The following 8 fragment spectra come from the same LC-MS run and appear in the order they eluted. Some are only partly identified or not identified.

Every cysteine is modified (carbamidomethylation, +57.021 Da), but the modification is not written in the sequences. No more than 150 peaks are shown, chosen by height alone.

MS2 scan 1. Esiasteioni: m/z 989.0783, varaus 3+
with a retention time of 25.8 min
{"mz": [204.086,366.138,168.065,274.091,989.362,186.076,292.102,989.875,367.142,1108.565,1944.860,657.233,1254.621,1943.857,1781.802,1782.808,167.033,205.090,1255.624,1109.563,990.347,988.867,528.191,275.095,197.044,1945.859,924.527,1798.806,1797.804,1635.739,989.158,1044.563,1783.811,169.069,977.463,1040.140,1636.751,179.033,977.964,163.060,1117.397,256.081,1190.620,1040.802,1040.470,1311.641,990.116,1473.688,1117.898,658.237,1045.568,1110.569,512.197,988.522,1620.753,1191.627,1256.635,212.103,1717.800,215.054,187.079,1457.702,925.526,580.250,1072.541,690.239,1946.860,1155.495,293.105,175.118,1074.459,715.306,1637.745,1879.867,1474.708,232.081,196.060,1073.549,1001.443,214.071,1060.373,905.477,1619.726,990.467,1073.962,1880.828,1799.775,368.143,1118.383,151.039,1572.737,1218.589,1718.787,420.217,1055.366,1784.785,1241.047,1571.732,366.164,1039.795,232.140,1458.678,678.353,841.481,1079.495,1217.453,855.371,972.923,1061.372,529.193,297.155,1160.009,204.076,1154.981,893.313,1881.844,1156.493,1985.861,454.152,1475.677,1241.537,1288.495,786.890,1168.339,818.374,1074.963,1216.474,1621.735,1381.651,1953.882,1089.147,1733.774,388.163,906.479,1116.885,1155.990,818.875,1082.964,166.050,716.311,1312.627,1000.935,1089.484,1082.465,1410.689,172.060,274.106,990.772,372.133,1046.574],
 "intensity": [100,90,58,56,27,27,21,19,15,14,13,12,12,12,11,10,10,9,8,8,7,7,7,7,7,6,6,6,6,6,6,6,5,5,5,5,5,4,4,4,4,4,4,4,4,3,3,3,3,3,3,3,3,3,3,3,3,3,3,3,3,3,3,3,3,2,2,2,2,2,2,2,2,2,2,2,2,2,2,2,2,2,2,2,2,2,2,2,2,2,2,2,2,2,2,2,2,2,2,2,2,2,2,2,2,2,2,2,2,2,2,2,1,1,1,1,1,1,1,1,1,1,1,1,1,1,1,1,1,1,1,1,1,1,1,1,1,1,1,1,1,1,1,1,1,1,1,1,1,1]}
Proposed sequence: N(+2059.73)ISVM(+15.99)LGR (very likely, 90%)
Peaks accounted for:
m/z 168.065: HexNAc-2H2O oxonium
m/z 169.069: HexNAc-2H2O oxonium isotope
m/z 175.118: y1
m/z 186.076: HexNAc-H2O oxonium
m/z 187.079: HexNAc-H2O oxonium isotope
m/z 204.086: HexNAc oxonium
m/z 205.090: HexNAc oxonium isotope
m/z 232.140: y2
m/z 274.091: NeuAc-H2O oxonium
m/z 275.095: NeuAc-H2O oxonium isotope
m/z 292.102: NeuAc oxonium
m/z 293.105: NeuAc oxonium isotope
m/z 297.155: b3-18
m/z 366.138: HexHexNAc oxonium
m/z 367.142: HexHexNAc oxonium isotope
m/z 368.143: HexHexNAc oxonium 2nd isotope
m/z 512.197: HexHexNAcFuc oxonium
m/z 528.191: Hex2HexNAc oxonium
m/z 529.193: Hex2HexNAc oxonium isotope
m/z 657.233: HexHexNAcNeuAc oxonium
m/z 658.237: HexHexNAcNeuAc oxonium isotope
m/z 678.353: y6
m/z 818.374: Y4^2+
m/z 818.875: Y4^2+ isotope
m/z 905.477: Y0
m/z 906.479: Y0 isotope
m/z 1108.565: Y1
m/z 1109.563: Y1 isotope
m/z 1110.569: Y1 2nd isotope
m/z 1254.621: Y1+Fuc
m/z 1255.624: Y1+Fuc isotope
m/z 1256.635: Y1+Fuc 2nd isotope
m/z 1311.641: Y2
m/z 1457.702: Y2+Fuc
m/z 1473.688: Y3
m/z 1635.739: Y4
m/z 1636.751: Y4 isotope
m/z 1637.745: Y4 2nd isotope
m/z 1797.804: Y5
m/z 1798.806: Y5 isotope

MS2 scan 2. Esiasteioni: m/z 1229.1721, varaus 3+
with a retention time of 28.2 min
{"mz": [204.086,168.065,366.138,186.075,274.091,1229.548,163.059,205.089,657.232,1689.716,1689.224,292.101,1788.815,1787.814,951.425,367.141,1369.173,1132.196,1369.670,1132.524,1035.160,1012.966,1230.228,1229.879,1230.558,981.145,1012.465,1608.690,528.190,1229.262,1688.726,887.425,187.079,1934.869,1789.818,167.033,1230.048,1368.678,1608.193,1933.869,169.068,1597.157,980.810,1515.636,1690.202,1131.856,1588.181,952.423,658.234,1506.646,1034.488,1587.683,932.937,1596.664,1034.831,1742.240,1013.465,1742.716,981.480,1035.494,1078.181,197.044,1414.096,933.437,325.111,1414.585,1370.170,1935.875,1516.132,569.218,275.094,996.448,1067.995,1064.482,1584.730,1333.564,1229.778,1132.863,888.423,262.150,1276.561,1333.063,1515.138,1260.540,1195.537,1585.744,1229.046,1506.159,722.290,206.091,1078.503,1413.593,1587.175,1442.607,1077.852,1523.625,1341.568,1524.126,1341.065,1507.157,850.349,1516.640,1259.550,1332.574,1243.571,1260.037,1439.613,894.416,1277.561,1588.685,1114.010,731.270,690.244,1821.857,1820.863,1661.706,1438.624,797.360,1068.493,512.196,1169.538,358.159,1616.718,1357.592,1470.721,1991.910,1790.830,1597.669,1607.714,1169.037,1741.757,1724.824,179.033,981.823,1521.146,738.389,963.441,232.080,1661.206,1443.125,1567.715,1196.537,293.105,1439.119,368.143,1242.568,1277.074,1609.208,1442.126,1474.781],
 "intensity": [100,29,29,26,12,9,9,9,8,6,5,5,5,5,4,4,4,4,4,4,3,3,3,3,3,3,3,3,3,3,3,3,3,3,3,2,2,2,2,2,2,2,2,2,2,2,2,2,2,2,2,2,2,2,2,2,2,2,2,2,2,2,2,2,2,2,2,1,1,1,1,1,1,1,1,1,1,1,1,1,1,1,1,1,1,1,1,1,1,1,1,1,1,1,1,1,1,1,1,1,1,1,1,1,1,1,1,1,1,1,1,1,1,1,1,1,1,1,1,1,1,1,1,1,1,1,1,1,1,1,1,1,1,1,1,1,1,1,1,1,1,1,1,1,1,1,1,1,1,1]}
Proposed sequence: no peptide assigned

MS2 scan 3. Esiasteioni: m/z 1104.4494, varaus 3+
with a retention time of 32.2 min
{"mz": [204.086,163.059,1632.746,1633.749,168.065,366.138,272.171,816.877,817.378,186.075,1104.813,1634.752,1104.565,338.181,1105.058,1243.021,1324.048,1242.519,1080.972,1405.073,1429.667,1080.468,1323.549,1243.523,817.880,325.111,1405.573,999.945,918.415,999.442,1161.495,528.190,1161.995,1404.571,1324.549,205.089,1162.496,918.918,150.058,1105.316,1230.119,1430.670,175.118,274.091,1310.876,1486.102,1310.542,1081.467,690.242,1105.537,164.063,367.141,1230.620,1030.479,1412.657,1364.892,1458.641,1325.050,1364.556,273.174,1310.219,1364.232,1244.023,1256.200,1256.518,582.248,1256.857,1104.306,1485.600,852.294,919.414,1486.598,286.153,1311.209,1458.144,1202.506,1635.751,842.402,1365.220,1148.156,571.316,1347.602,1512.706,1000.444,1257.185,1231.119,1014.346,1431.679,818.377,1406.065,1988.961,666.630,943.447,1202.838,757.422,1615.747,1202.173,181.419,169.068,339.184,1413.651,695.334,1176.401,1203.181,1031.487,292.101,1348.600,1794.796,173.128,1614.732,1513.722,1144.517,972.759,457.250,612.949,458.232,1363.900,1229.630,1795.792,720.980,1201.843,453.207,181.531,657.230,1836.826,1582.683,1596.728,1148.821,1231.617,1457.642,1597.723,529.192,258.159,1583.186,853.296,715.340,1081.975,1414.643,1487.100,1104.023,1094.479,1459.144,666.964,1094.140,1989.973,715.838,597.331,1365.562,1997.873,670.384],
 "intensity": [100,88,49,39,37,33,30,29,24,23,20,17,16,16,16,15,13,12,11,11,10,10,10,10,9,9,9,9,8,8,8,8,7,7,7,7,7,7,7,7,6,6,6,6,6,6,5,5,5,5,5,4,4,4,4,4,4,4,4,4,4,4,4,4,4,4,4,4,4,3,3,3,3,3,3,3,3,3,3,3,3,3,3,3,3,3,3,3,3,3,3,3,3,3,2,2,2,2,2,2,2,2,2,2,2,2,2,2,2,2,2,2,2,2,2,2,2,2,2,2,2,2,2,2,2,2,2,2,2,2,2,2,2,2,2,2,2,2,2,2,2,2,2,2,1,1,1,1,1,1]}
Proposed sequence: VWNSTFIEDYR with an N-glycan of about 1882 Da, composition not settled (very likely, 90%)
Peaks accounted for:
m/z 168.065: HexNAc-2H2O oxonium
m/z 169.068: HexNAc-2H2O oxonium isotope
m/z 175.118: y1
m/z 186.075: HexNAc-H2O oxonium
m/z 204.086: HexNAc oxonium
m/z 205.089: HexNAc oxonium isotope
m/z 258.159: a2
m/z 274.091: NeuAc-H2O oxonium
m/z 286.153: b2
m/z 292.101: NeuAc oxonium
m/z 338.181: y2
m/z 339.184: y2 isotope
m/z 366.138: HexHexNAc oxonium
m/z 367.141: HexHexNAc oxonium isotope
m/z 453.207: y3
m/z 528.190: Hex2HexNAc oxonium
m/z 529.192: Hex2HexNAc oxonium isotope
m/z 582.248: y4
m/z 657.230: HexHexNAcNeuAc oxonium
m/z 666.630: Y3^3+
m/z 666.964: Y3^3+ isotope
m/z 695.334: y5
m/z 715.340: Y0^2+
m/z 715.838: Y0^2+ isotope
m/z 816.877: Y1^2+
m/z 817.378: Y1^2+ isotope
m/z 817.880: Y1^2+ 2nd isotope
m/z 818.377: Y1^2+ 3rd isotope
m/z 842.402: y6
m/z 918.415: Y2^2+
m/z 918.918: Y2^2+ isotope
m/z 919.414: Y2^2+ 2nd isotope
m/z 943.447: y7
m/z 999.442: Y3^2+
m/z 999.945: Y3^2+ isotope
m/z 1000.444: Y3^2+ 2nd isotope
m/z 1030.479: y8
m/z 1031.487: y8 isotope
m/z 1080.468: Y4^2+
m/z 1080.972: Y4^2+ isotope
m/z 1081.467: Y4^2+ 2nd isotope
m/z 1081.975: Y4^2+ 3rd isotope
m/z 1144.517: y9
m/z 1161.495: Y5^2+
m/z 1161.995: Y5^2+ isotope
m/z 1162.496: Y5^2+ 2nd isotope
m/z 1429.667: Y0
m/z 1430.670: Y0 isotope
m/z 1431.679: Y0 2nd isotope
m/z 1632.746: Y1
m/z 1633.749: Y1 isotope
m/z 1634.752: Y1 2nd isotope
m/z 1635.751: Y1 3rd isotope
m/z 1997.873: Y3

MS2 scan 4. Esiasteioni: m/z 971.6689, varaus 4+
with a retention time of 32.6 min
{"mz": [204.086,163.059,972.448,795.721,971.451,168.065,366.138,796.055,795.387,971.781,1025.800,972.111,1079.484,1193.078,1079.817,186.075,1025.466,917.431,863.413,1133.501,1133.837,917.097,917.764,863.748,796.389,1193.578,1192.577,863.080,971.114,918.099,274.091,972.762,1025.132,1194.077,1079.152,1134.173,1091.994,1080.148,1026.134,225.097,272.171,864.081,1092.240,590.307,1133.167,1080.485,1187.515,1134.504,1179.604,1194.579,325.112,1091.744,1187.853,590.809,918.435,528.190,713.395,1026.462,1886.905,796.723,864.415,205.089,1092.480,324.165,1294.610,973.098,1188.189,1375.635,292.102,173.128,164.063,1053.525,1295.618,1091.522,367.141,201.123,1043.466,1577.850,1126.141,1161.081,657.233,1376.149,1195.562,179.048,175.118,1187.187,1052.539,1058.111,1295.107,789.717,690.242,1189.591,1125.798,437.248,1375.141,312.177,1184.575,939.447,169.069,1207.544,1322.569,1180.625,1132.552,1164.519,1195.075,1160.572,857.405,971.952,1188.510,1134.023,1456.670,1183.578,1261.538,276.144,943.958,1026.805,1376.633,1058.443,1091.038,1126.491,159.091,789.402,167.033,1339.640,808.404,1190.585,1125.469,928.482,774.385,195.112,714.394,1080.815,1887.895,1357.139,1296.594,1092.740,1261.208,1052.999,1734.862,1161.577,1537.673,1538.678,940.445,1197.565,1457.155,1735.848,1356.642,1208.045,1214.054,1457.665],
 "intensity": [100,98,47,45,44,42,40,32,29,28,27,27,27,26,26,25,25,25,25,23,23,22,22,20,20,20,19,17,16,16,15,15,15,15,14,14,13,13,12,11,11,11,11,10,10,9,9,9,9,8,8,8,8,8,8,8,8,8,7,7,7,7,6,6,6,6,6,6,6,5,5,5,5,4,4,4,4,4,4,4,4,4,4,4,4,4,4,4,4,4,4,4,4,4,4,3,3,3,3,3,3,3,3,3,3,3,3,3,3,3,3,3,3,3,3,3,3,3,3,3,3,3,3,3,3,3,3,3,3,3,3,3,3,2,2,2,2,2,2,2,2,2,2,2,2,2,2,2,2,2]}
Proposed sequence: HSVLWNAMIHPLCNM(+15.99)TLK carrying about 1703 Da of N-glycan of unsettled composition (very likely, 90%)
Peaks accounted for:
m/z 159.091: imm(W)
m/z 168.065: HexNAc-2H2O oxonium
m/z 169.069: HexNAc-2H2O oxonium isotope
m/z 186.075: HexNAc-H2O oxonium
m/z 204.086: HexNAc oxonium
m/z 205.089: HexNAc oxonium isotope
m/z 225.097: b2
m/z 324.165: b3
m/z 366.138: HexHexNAc oxonium
m/z 367.141: HexHexNAc oxonium isotope
m/z 437.248: b4
m/z 528.190: Hex2HexNAc oxonium
m/z 795.387: Y1^3+
m/z 795.721: Y1^3+ isotope
m/z 796.055: Y1^3+ 2nd isotope
m/z 796.389: Y1^3+ 3rd isotope
m/z 808.404: b7
m/z 863.080: Y2^3+
m/z 863.413: Y2^3+ isotope
m/z 863.748: Y2^3+ 2nd isotope
m/z 864.081: Y2^3+ 3rd isotope
m/z 917.097: Y3^3+
m/z 917.431: Y3^3+ isotope
m/z 917.764: Y3^3+ 2nd isotope
m/z 918.099: Y3^3+ 3rd isotope
m/z 928.482: y8-64
m/z 939.447: b8
m/z 940.445: b8 isotope
m/z 1025.132: Y5^3+
m/z 1025.466: Y5^3+ isotope
m/z 1025.800: Y5^3+ 2nd isotope
m/z 1026.134: Y5^3+ 3rd isotope
m/z 1052.539: b9
m/z 1091.038: Y0^2+
m/z 1189.591: b10
m/z 1190.585: b10 isotope
m/z 1192.577: Y1^2+
m/z 1193.078: Y1^2+ isotope
m/z 1193.578: Y1^2+ 2nd isotope
m/z 1194.077: Y1^2+ 3rd isotope
m/z 1356.642: y11-17
m/z 1375.141: Y3^2+
m/z 1375.635: Y3^2+ isotope

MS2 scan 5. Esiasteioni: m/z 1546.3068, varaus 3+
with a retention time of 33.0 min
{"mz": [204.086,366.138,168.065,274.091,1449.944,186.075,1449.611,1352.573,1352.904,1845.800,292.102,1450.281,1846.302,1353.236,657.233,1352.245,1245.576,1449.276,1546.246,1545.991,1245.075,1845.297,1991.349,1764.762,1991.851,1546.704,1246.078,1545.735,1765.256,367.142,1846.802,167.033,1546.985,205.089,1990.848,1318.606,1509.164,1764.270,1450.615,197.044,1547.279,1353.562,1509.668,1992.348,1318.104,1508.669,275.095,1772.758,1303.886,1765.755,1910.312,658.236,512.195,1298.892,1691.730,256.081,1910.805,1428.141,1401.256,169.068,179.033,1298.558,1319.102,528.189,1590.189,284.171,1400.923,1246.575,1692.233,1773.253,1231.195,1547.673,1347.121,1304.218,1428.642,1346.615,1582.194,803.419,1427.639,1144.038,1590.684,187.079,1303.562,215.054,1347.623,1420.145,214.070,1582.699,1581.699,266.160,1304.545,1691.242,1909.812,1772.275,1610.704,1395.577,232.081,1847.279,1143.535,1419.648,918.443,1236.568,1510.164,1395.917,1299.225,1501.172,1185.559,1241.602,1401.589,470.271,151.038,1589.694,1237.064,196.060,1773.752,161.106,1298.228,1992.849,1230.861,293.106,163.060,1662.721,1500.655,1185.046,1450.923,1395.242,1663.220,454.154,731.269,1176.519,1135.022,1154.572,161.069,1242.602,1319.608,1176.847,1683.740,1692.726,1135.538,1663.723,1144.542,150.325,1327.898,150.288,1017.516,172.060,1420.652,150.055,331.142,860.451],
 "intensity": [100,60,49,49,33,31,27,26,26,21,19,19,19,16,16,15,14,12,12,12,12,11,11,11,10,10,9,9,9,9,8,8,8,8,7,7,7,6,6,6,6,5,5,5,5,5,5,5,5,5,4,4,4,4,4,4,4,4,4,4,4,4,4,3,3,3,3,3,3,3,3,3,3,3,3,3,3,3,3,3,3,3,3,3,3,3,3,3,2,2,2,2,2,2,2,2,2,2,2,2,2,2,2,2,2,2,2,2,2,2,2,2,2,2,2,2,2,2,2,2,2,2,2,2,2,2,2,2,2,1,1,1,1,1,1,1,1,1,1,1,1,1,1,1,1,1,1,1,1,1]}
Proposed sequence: CGLSQSQGN(+2350.83)LSHVDWFSVHK (very likely, 90%)
Peaks accounted for:
m/z 168.065: HexNAc-2H2O oxonium
m/z 169.068: HexNAc-2H2O oxonium isotope
m/z 186.075: HexNAc-H2O oxonium
m/z 187.079: HexNAc-H2O oxonium isotope
m/z 204.086: HexNAc oxonium
m/z 205.089: HexNAc oxonium isotope
m/z 266.160: y2-18
m/z 274.091: NeuAc-H2O oxonium
m/z 275.095: NeuAc-H2O oxonium isotope
m/z 284.171: y2
m/z 292.102: NeuAc oxonium
m/z 293.106: NeuAc oxonium isotope
m/z 331.142: b3
m/z 366.138: HexHexNAc oxonium
m/z 367.142: HexHexNAc oxonium isotope
m/z 470.271: y4
m/z 512.195: HexHexNAcFuc oxonium
m/z 528.189: Hex2HexNAc oxonium
m/z 657.233: HexHexNAcNeuAc oxonium
m/z 658.236: HexHexNAcNeuAc oxonium isotope
m/z 803.419: y6
m/z 918.443: y7
m/z 1017.516: y8
m/z 1143.535: Y0^2+
m/z 1144.038: Y0^2+ isotope
m/z 1144.542: Y0^2+ 2nd isotope
m/z 1154.572: y9
m/z 1241.602: y10
m/z 1242.602: y10 isotope
m/z 1245.075: Y1^2+
m/z 1245.576: Y1^2+ isotope
m/z 1246.078: Y1^2+ 2nd isotope
m/z 1246.575: Y1^2+ 3rd isotope
m/z 1318.104: Y1+Fuc^2+
m/z 1318.606: Y1+Fuc^2+ isotope
m/z 1319.102: Y1+Fuc^2+ 2nd isotope
m/z 1319.608: Y1+Fuc^2+ 3rd isotope
m/z 1346.615: Y2^2+
m/z 1347.121: Y2^2+ isotope
m/z 1347.623: Y2^2+ 2nd isotope
m/z 1419.648: Y2+Fuc^2+
m/z 1420.145: Y2+Fuc^2+ isotope
m/z 1420.652: Y2+Fuc^2+ 2nd isotope
m/z 1427.639: Y3^2+
m/z 1428.141: Y3^2+ isotope
m/z 1428.642: Y3^2+ 2nd isotope
m/z 1508.669: Y4^2+
m/z 1509.164: Y4^2+ isotope
m/z 1509.668: Y4^2+ 2nd isotope
m/z 1510.164: Y4^2+ 3rd isotope
m/z 1589.694: Y5^2+
m/z 1590.189: Y5^2+ isotope
m/z 1590.684: Y5^2+ 2nd isotope

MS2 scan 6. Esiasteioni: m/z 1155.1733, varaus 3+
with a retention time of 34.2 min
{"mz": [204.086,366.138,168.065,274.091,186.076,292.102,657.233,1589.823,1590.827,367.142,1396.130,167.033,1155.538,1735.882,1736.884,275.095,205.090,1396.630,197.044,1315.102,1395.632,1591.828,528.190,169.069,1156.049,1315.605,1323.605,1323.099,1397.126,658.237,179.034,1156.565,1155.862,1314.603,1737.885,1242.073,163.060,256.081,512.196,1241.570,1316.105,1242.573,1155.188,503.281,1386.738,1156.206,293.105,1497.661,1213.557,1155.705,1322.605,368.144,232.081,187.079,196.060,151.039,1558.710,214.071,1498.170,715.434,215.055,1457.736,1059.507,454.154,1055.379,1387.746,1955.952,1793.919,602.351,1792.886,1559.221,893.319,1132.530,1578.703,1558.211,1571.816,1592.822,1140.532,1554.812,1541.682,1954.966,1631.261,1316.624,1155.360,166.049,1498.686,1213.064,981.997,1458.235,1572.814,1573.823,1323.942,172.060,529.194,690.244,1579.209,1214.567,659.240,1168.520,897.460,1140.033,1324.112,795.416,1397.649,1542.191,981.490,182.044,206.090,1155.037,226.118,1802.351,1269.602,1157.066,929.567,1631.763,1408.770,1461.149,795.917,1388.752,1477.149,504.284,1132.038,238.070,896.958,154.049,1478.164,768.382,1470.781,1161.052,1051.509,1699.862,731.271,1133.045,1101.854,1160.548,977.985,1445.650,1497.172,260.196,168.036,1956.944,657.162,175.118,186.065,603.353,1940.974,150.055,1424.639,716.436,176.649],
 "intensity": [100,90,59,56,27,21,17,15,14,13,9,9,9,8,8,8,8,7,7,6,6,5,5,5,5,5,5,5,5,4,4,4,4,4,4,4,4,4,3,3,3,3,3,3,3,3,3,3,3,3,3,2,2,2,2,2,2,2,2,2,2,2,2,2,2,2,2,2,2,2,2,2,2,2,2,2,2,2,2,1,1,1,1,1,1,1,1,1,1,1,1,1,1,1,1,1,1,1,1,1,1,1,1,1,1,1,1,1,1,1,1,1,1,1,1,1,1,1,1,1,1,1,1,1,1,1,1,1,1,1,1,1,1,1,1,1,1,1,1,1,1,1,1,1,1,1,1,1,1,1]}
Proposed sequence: EVNDTLLVNELK plus an N-glycan near 2077 Da; its composition is open (very likely, 90%)
Peaks accounted for:
m/z 168.065: HexNAc-2H2O oxonium
m/z 169.069: HexNAc-2H2O oxonium isotope
m/z 186.076: HexNAc-H2O oxonium
m/z 187.079: HexNAc-H2O oxonium isotope
m/z 204.086: HexNAc oxonium
m/z 205.090: HexNAc oxonium isotope
m/z 366.138: HexHexNAc oxonium
m/z 367.142: HexHexNAc oxonium isotope
m/z 368.144: HexHexNAc oxonium 2nd isotope
m/z 503.281: y4
m/z 504.284: y4 isotope
m/z 512.196: HexHexNAcFuc oxonium
m/z 528.190: Hex2HexNAc oxonium
m/z 529.194: Hex2HexNAc oxonium isotope
m/z 602.351: y5
m/z 603.353: y5 isotope
m/z 715.434: y6
m/z 716.436: y6 isotope
m/z 795.416: Y1^2+
m/z 795.917: Y1^2+ isotope
m/z 981.490: b9-17
m/z 1140.033: Y5^2+
m/z 1140.532: Y5^2+ isotope
m/z 1386.738: Y0
m/z 1387.746: Y0 isotope
m/z 1388.752: Y0 2nd isotope
m/z 1589.823: Y1
m/z 1590.827: Y1 isotope
m/z 1591.828: Y1 2nd isotope
m/z 1592.822: Y1 3rd isotope
m/z 1735.882: Y1+Fuc
m/z 1736.884: Y1+Fuc isotope
m/z 1737.885: Y1+Fuc 2nd isotope
m/z 1792.886: Y2
m/z 1954.966: Y3

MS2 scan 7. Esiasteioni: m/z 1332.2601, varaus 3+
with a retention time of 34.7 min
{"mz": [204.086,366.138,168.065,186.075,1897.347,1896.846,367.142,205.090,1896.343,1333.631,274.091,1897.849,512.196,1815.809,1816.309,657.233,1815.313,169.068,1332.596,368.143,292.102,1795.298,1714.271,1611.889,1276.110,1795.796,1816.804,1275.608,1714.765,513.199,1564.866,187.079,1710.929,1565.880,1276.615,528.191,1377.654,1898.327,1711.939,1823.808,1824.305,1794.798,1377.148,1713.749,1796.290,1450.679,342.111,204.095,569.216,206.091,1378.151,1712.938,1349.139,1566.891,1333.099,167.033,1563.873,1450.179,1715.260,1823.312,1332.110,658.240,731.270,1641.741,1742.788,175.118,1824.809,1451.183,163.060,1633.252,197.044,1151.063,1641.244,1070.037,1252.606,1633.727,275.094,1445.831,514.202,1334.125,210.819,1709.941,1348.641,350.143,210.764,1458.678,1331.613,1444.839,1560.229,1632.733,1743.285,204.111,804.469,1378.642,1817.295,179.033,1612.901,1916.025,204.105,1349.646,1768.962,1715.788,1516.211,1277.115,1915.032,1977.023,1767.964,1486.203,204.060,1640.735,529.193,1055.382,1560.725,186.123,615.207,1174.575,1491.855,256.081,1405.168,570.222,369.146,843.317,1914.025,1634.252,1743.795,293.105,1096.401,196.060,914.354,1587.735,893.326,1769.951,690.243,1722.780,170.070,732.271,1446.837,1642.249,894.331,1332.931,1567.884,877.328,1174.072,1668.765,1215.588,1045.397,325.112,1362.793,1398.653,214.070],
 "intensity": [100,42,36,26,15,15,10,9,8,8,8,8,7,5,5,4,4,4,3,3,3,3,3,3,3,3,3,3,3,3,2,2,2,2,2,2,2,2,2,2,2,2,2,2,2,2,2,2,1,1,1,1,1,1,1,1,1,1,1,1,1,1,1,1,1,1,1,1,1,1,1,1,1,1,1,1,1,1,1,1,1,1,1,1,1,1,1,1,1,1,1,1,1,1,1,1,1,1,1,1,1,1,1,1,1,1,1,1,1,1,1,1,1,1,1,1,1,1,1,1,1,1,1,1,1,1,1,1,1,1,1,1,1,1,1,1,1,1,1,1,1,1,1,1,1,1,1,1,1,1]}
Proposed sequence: unidentified

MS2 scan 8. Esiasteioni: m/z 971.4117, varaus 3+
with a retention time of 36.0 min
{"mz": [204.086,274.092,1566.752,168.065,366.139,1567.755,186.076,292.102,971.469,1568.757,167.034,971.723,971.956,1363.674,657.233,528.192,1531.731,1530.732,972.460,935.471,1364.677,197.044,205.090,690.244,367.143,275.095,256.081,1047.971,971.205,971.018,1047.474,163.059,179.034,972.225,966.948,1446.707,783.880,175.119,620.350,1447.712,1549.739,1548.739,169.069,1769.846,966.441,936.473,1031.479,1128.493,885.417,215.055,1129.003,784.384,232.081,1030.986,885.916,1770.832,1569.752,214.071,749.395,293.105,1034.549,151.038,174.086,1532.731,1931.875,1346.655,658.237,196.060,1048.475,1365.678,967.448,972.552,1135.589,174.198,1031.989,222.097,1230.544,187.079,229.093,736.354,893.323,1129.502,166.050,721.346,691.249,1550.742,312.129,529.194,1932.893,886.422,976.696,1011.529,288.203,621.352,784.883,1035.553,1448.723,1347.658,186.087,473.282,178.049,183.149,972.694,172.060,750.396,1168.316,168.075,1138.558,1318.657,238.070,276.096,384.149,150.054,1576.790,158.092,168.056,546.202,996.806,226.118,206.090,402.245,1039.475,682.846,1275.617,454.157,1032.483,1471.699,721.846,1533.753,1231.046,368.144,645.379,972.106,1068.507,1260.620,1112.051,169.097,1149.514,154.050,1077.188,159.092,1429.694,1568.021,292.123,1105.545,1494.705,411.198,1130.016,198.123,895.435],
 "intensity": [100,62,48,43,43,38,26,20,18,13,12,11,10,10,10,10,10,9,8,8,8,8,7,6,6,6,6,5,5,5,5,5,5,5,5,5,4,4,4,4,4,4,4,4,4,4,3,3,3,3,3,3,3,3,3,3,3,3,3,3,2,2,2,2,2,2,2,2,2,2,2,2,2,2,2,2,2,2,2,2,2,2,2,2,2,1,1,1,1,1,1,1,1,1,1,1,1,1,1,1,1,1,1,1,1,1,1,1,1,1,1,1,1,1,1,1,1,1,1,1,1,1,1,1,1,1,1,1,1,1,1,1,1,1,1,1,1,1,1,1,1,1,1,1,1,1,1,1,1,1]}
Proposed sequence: N(+1548.54)NTVWEFANIR (very likely, 90%)
Peaks accounted for:
m/z 158.092: y1-17
m/z 168.065: HexNAc-2H2O oxonium
m/z 169.069: HexNAc-2H2O oxonium isotope
m/z 175.119: y1
m/z 186.076: HexNAc-H2O oxonium
m/z 186.087: internal AN
m/z 187.079: HexNAc-H2O oxonium isotope
m/z 204.086: HexNAc oxonium
m/z 205.090: HexNAc oxonium isotope
m/z 229.093: b2
m/z 274.092: NeuAc-H2O oxonium
m/z 275.095: NeuAc-H2O oxonium isotope
m/z 276.096: NeuAc-H2O oxonium 2nd isotope
m/z 288.203: y2
m/z 292.102: NeuAc oxonium
m/z 293.105: NeuAc oxonium isotope
m/z 312.129: b3-18
m/z 366.139: HexHexNAc oxonium
m/z 367.143: HexHexNAc oxonium isotope
m/z 368.144: HexHexNAc oxonium 2nd isotope
m/z 473.282: y4
m/z 528.192: Hex2HexNAc oxonium
m/z 529.194: Hex2HexNAc oxonium isotope
m/z 620.350: y5
m/z 621.352: y5 isotope
m/z 657.233: HexHexNAcNeuAc oxonium
m/z 658.237: HexHexNAcNeuAc oxonium isotope
m/z 749.395: y6
m/z 750.396: y6 isotope
m/z 783.880: Y1^2+
m/z 784.384: Y1^2+ isotope
m/z 784.883: Y1^2+ 2nd isotope
m/z 885.417: Y2^2+
m/z 885.916: Y2^2+ isotope
m/z 886.422: Y2^2+ 2nd isotope
m/z 935.471: y7
m/z 936.473: y7 isotope
m/z 966.441: Y3^2+
m/z 966.948: Y3^2+ isotope
m/z 967.448: Y3^2+ 2nd isotope
m/z 1034.549: y8
m/z 1035.553: y8 isotope
m/z 1047.474: Y4^2+
m/z 1047.971: Y4^2+ isotope
m/z 1048.475: Y4^2+ 2nd isotope
m/z 1128.493: Y5^2+
m/z 1129.003: Y5^2+ isotope
m/z 1129.502: Y5^2+ 2nd isotope
m/z 1135.589: y9
m/z 1363.674: Y0
m/z 1364.677: Y0 isotope
m/z 1365.678: Y0 2nd isotope
m/z 1566.752: Y1
m/z 1567.755: Y1 isotope
m/z 1568.757: Y1 2nd isotope
m/z 1569.752: Y1 3rd isotope
m/z 1769.846: Y2
m/z 1931.875: Y3
m/z 1932.893: Y3 isotope

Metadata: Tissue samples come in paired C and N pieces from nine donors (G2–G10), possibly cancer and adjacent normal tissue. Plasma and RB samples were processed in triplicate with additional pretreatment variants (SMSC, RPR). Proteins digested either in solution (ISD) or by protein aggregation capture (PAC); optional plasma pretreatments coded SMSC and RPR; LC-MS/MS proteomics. Digestion was done with trypsin. Fragmentation | HCD.